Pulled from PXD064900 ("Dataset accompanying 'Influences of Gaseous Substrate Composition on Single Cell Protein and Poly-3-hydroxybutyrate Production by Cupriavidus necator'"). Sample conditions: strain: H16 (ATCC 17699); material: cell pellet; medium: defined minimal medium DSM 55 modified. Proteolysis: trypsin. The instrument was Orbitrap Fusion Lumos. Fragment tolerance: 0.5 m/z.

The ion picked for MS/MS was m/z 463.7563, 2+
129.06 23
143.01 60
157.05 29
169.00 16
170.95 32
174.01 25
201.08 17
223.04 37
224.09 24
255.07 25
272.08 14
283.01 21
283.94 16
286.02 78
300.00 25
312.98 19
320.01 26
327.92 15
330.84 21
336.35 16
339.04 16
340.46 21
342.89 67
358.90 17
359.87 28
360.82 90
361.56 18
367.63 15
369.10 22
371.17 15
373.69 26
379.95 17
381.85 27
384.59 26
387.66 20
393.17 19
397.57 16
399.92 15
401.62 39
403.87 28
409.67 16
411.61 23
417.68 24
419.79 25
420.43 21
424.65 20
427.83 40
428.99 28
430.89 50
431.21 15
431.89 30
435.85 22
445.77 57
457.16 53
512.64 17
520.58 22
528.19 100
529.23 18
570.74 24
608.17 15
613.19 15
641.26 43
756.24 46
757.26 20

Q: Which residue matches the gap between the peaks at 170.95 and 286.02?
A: With a residue mass of 115.03, aspartate (D) matches the gap of 115.07.

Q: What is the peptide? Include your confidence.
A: GLDLAANPR
Posterior probability: 98%
Close rivals: none

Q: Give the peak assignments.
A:
143.01 → a2
157.05 → y1-H2O
170.95 → b2
255.07 → y2-NH3
272.08 → y2
286.02 → b3
369.10 → y3-NH3
457.16 → y4
528.19 → y5
529.23 → y5 13C
641.26 → y6
756.24 → y7
757.26 → y7 13C

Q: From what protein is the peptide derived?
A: Pyridoxine/pyridoxamine 5'-phosphate oxidase (pdxH, Q0K7Z0), residues 84 to 92.

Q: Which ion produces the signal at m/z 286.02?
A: The identity of the m/z 286.02 peak is b3: the first 3 residues (GLD), charge 1+.

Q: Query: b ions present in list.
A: b2 and b3.